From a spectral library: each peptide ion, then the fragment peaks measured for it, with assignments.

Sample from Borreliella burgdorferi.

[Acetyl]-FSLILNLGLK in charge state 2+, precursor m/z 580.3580
84.046 15
84.082 20 K-NH3 immonium
86.098 100 L/I immonium
87.057 3 N immonium
91.056 1
101.073 5
101.109 1 K immonium
102.057 5
110.073 3
120.082 29 F immonium
129.068 2
129.104 26 y1-H2O
130.051 2
130.088 12 y1-NH3
136.077 12
141.104 1
143.119 2 int LG-CO
147.114 18 y1
148.062 1
155.120 1
171.115 1 int LG
172.074 1
183.114 2 int SL-H2O
187.146 2
199.183 25 int LI-CO
200.141 7 int LN-CO
201.126 2 int SL
215.052 1
215.141 2
226.121 2
226.157 4
227.178 5 int LI
228.137 9 int LN
232.077 2
233.096 1
241.085 3
242.189 1 y2-H2O
243.141 2
244.168 14
245.116 1
259.094 3
260.199 4 y2
271.143 2
276.138 1
278.117 4
285.158 2 int NLG
317.128 1
317.222 7 y3
335.089 1
335.137 7
341.223 3 int ILN
389.187 2
406.211 2
430.308 2 y4
434.210 1
544.352 2 y5
755.417 1
756.943 3
813.496 1
856.458 3
969.548 3
1083.588 4
1168.685 1
1196.685 1
How sure: near certain

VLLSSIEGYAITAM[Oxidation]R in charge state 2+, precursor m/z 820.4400
120.081 10
129.102 14
136.076 18 Y immonium
147.113 5
173.128 9 int LS-CO
175.119 15 y1
178.212 23
185.165 55 a2
187.071 5 int EG
199.180 5 int LL-CO
201.124 14 int LS
213.160 96 b2
215.139 8 int IT
227.103 7
227.175 10 int LL
230.150 7
243.134 5 int IE
252.134 7
256.130 6
270.145 17 int LSS-H2O
282.182 8
288.156 8 int LSS
314.208 10 int LLS
326.245 17 b3
341.146 15
369.177 5
369.214 20
383.229 10
387.199 5
387.225 7
395.265 9 b4-H2O
426.235 5
430.242 14 y4-CH4SO
482.297 9 b5-H2O
494.240 24 y4
500.309 7 b5
543.328 8 y5-CH4SO
607.324 14 y5
614.362 19 y6-CH4SO
678.361 24 y6
777.426 17 y7-CH4SO
834.449 72 y8-CH4SO
841.424 14 y7
853.408 9
853.911 11
898.447 55 y8
901.899 6
945.480 9
958.434 5
963.491 100 y9-CH4SO
1009.484 6 y9-H2O
1027.489 69 y9
1076.574 36 y10-CH4SO
1111.508 5
1140.573 28 y10
1163.607 52 y11-CH4SO
1227.604 21 y11
1250.638 72 y12-CH4SO
1259.699 5
1314.640 39 y12
1345.695 5
1363.719 28 y13-CH4SO
1369.682 5
1427.724 18 y13
How sure: near certain